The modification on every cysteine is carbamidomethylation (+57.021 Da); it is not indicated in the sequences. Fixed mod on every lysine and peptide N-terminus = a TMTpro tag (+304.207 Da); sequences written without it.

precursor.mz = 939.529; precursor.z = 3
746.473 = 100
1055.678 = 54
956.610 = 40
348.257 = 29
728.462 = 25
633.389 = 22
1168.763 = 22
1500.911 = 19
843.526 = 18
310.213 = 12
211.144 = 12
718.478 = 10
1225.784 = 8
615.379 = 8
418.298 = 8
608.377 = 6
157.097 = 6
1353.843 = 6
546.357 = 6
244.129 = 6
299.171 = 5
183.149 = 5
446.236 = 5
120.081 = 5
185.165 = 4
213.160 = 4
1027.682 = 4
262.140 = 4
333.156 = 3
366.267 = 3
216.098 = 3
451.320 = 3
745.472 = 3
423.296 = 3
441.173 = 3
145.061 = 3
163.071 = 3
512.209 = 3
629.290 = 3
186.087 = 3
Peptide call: IQSIPLVIGQFLEAVDQNTAIVGS 0.99
Molecular formula: C121[13C]7H211N29[15N]2O39 | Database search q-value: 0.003 | From protein: 26S proteasome regulatory subunit 6B (Psmc4, Q63570) | Position in protein: 82-105 | Species: Rattus norvegicus | Measured neutral mass: 2815.565 Da | Order not fixed by the main ion series: L12-I21, G23-S24
Labelled peaks:
746.473 = 100 (b4)
1055.678 = 54 (b7)
956.610 = 40 (b6)
348.257 = 29 (n/a)
728.462 = 25 (b4-H2O)
633.389 = 22 (b3)
1168.763 = 22 (b8)
1500.911 = 19 (b11)
843.526 = 18 (b5)
310.213 = 12 (int. PLV)
211.144 = 12 (int. IP)
718.478 = 10 (a4)
1225.784 = 8 (b9)
615.379 = 8 (b3-H2O)
418.298 = 8 (b1)
608.377 = 6 (int. PLVIGQ)
157.097 = 6 (int. VG)
1353.843 = 6 (b10)
546.357 = 6 (b2)
244.129 = 6 (y3-H2O)
299.171 = 5 (int. IGQ)
183.149 = 5 (int. IP-CO)
446.236 = 5 (n/a)
120.081 = 5 (immonium F)
185.165 = 4 (int. LV-CO)
213.160 = 4 (int. LV)
1027.682 = 4 (a7)
262.140 = 4 (y3)
333.156 = 3 (int. GQF)
366.267 = 3 (n/a)
216.098 = 3 (int. QS)
451.320 = 3 (n/a)
745.472 = 3 (n/a)
423.296 = 3 (int. IPLV)
441.173 = 3 (n/a)
145.061 = 3 (y2-H2O)
163.071 = 3 (y2)
512.209 = 3 (n/a)
629.290 = 3 (n/a)
186.087 = 3 (int. GQ)

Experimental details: The sample was taken from Rattus norvegicus. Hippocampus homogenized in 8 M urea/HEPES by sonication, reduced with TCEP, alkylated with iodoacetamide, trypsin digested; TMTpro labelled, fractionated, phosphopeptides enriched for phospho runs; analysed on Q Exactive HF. Proteolysis was carried out with trypsin. Data acquired on Q Exactive HF.